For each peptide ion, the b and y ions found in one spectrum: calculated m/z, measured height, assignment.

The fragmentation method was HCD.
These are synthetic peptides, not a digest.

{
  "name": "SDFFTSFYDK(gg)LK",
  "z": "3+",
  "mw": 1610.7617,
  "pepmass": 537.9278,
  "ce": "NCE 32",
  "data": [[147.113, 14, "y1"], [203.066, 36, "b2"], [260.197, 13, "y2"], [350.135, 22, "b3"], [390.716, 8, "y5++"], [464.250, 6, "y6++"], [497.203, 6, "b4"], [502.335, 32, "y3"], [507.766, 3, "y7++"], [558.290, 2, "y8++"], [598.251, 4, "b5"], [617.362, 82, "y4"], [631.824, 3, "y9++"], [685.283, 5, "b6"], [780.425, 100, "y5"], [927.493, 37, "y6"], [1014.525, 45, "y7"], [1115.573, 35, "y8"], [1262.642, 4, "y9"]]
}

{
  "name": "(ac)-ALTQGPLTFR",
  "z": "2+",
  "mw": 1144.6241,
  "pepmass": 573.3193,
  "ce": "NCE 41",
  "data": [[175.119, 32, "y1"], [227.139, 34, "b2"], [317.190, 5, "y5++"], [322.187, 15, "y2"], [328.187, 8, "b3"], [423.235, 17, "y3"], [513.267, 3, "b5"], [536.319, 6, "y4"], [633.372, 36, "y5"], [690.393, 100, "y6"], [818.452, 37, "y7"], [919.500, 25, "y8"]]
}

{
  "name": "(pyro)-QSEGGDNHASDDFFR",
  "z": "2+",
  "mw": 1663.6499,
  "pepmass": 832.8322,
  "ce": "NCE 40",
  "data": [[175.119, 64, "y1"], [199.071, 12, "b2"], [322.187, 16, "y2"], [328.114, 11, "b3"], [385.135, 14, "b4"], [442.157, 7, "b5"], [469.256, 100, "y3"], [497.723, 11, "y8++"], [554.744, 2, "y9++"], [557.184, 7, "b6"], [584.283, 54, "y4"], [640.768, 1, "y11++"], [669.279, 2, "y12++"], [671.227, 2, "b7"], [699.310, 14, "y5"], [786.342, 61, "y6"], [808.286, 13, "b8"], [857.379, 70, "y7"], [879.323, 3, "b9"], [966.355, 2, "b10"], [994.438, 14, "y8"], [1081.382, 2, "b11"], [1108.481, 6, "y9"], [1196.409, 5, "b12"], [1337.551, 2, "y12"]]
}

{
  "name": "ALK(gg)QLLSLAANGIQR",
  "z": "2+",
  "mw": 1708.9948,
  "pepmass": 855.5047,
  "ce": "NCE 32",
  "data": [[175.119, 8, "y1"], [185.128, 2, "b2"], [303.178, 6, "y2"], [416.262, 1, "y3"], [427.266, 40, "b3"], [473.283, 8, "y4"], [555.325, 8, "b4"], [562.345, 2, "b10++"], [587.326, 12, "y5"], [658.363, 27, "y6"], [668.409, 13, "b5"], [729.400, 45, "y7"], [763.444, 9, "y13++"], [781.493, 8, "b6"], [842.484, 31, "y8"], [868.525, 4, "b7"], [929.516, 100, "y9"], [981.609, 4, "b8"], [1042.600, 82, "y10"], [1052.646, 2, "b9"], [1155.684, 57, "y11"], [1283.743, 52, "y12"], [1525.881, 2, "y13"]]
}

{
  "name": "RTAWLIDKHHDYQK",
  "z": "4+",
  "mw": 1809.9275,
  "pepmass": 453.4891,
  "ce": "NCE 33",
  "data": [[147.113, 21, "y1"], [258.140, 21, "b4++"], [275.171, 6, "y2"], [329.193, 72, "b3"], [345.664, 8, "y5++"], [395.200, 5, "y9+++"], [414.193, 15, "y6++"], [432.895, 3, "y10+++"], [438.235, 16, "y3"], [458.574, 2, "b11+++"], [478.241, 21, "y7++"], [512.928, 1, "b12+++"], [515.273, 100, "b4"], [518.600, 1, "y12+++"], [535.754, 37, "y8++"], [553.262, 12, "y4"], [592.296, 38, "y9++"], [628.357, 33, "b5"], [648.838, 11, "y10++"], [687.357, 1, "b11++"], [690.321, 18, "y5"], [827.379, 14, "y6"], [856.468, 3, "b7"], [955.474, 2, "y7"], [1070.501, 4, "y8"]]
}

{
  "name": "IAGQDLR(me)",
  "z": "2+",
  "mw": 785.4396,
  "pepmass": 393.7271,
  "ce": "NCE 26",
  "data": [[185.128, 29, "b2"], [189.135, 7, "y1"], [242.150, 2, "b3"], [273.156, 2, "y4++"], [302.219, 37, "y2"], [337.185, 2, "y6++"], [417.246, 9, "y3"], [545.304, 6, "y4"], [602.326, 100, "y5"], [673.363, 89, "y6"]]
}

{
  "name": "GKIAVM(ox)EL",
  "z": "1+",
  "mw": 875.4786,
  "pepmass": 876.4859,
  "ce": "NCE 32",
  "data": [[186.124, 42, "b2"], [261.145, 4, "y2"], [299.208, 25, "b3"], [370.245, 73, "b4"], [408.180, 57, "y3"], [469.313, 100, "b5"], [507.248, 18, "y4"], [578.285, 11, "y5"], [616.349, 21, "b6"], [691.370, 7, "y6"], [745.391, 23, "b7"]]
}

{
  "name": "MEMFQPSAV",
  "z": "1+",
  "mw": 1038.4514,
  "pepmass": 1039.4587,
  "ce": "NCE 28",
  "data": [[189.123, 3, "y2"], [261.090, 56, "b2"], [373.208, 100, "y4"], [392.131, 62, "b3"], [501.267, 11, "y5"], [539.199, 24, "b4"], [667.258, 21, "b5"], [764.311, 3, "b6"], [851.343, 2, "b7"], [922.380, 5, "b8"]]
}

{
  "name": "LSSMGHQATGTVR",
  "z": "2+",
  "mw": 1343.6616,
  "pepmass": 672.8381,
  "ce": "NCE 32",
  "data": [[175.119, 24, "y1"], [288.155, 11, "b3"], [432.257, 20, "y4"], [435.233, 53, "y8++"], [463.744, 47, "y9++"], [529.264, 30, "y10++"], [533.304, 32, "y5"], [572.780, 91, "y11++"], [604.341, 73, "y6"], [613.276, 18, "b6"], [616.296, 82, "y12++"], [732.400, 100, "y7"], [741.335, 17, "b7"], [812.372, 9, "b8"], [869.459, 39, "y8"], [926.480, 74, "y9"], [1057.521, 21, "y10"], [1144.553, 20, "y11"]]
}